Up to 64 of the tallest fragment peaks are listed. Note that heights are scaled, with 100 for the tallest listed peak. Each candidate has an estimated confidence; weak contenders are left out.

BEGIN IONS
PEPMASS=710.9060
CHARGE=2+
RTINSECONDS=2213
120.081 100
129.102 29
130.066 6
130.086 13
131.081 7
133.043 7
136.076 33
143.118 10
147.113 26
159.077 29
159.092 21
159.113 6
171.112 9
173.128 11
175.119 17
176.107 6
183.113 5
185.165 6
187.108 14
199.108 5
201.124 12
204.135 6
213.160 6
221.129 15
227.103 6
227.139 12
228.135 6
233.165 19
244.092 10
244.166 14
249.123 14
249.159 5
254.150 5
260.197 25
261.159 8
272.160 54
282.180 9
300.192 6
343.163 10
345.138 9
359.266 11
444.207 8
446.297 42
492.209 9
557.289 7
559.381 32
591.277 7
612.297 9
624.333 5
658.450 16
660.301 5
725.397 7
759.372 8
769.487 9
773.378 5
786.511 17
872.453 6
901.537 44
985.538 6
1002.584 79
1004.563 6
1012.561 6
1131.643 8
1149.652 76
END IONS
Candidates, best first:
#1 TGIFTDQVLSVLK (secure)
Modified residues: none
Chemical formula: C65H109N15O20
Calculated mass: 1419.7973 Da
Precursor error: +0.1 ppm
Cleavages seen: 11 of 12
Cleavage: one end was not made by the enzyme
Residues the ladder does not order: T1-G2
Fragment matches: 120.081 = immonium F, 1002.584 = y9+, 1149.652 = y10+, 272.160 = b3+, 901.537 = y8+, 446.297 = y4+, 559.381 = y5+, 129.102 = y1-H2O+, 159.077 = b2+, 147.113 = y1+, 260.197 = y2+, 233.165 = internal IF-CO, 786.511 = y7+, 658.450 = y6+, 221.129 = internal FT-CO, 187.108 = internal SV, 249.123 = internal FT, 244.166 = a3+, 130.086 = y1-NH3+, 201.124 = internal LS, 359.266 = y3+, 173.128 = internal LS-CO, 244.092 = internal DQ, 143.118 = internal GI-CO, 343.163 = internal DQV, 345.138 = internal TDQ, 171.112 = internal GI, 282.180 = internal VLS-H2O, 492.209 = internal FTDQ, 769.487 = y7-NH3+, 1131.643 = y10-H2O+, 444.207 = internal TDQV, 261.159 = internal IF, 131.081 = a2+, 300.192 = internal VLS, 213.160 = internal VL, 159.113 = internal SV-CO, 185.165 = internal VL-CO, 228.135 = internal QV, 183.113 = internal LS-H2O, 254.150 = b3-H2O+

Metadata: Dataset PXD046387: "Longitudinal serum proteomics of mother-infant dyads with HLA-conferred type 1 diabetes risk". Species: Homo sapiens. Recorded for this sample: material: cord blood serum; clinical group: HLA-conferred type 1 diabetes risk; time: birth. Proteolysis: trypsin. MS/MS on Q Exactive HF, fragmentation by HCD.